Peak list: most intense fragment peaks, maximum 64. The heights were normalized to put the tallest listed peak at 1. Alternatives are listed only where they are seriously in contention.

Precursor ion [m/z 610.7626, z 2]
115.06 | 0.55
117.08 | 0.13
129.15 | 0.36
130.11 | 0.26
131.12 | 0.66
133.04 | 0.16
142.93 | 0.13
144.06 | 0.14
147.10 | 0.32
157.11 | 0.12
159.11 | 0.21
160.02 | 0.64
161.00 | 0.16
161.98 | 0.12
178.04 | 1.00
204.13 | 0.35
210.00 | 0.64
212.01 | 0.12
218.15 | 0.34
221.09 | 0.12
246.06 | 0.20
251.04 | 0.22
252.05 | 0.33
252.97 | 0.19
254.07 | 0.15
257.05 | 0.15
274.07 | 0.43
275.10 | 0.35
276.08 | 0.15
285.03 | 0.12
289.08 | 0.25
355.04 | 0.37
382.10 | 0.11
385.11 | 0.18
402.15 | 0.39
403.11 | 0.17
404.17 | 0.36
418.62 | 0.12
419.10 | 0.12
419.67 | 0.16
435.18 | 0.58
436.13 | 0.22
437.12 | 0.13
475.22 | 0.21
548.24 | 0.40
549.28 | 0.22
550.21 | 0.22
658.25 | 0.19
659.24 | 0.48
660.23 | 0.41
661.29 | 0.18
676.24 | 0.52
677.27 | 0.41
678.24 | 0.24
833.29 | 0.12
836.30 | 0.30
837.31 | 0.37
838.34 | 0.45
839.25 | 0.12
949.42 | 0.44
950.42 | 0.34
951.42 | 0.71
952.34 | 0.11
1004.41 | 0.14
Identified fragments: y1 = 147.10; y2 = 218.15; y3 = 404.17; y7 = 833.29; y9 = 1004.41; b3 = 274.07; y1-H2O = 129.15; a3 = 246.06; imm. W = 159.11
Proposed sequence: TDGNNGEEWAK (90%)
Formula: C50H73N15O21; Precursor mass error: +0.1 ppm; Matched intensity: 13%; Bonds covered: 6 of 10; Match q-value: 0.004; Specificity: one end was not made by the enzyme; Residues the ladder does not order: T1-D2, N5-E8

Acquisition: Protease: trypsin. The fragments were produced by HCD. Fragment tolerance: 0.5 m/z.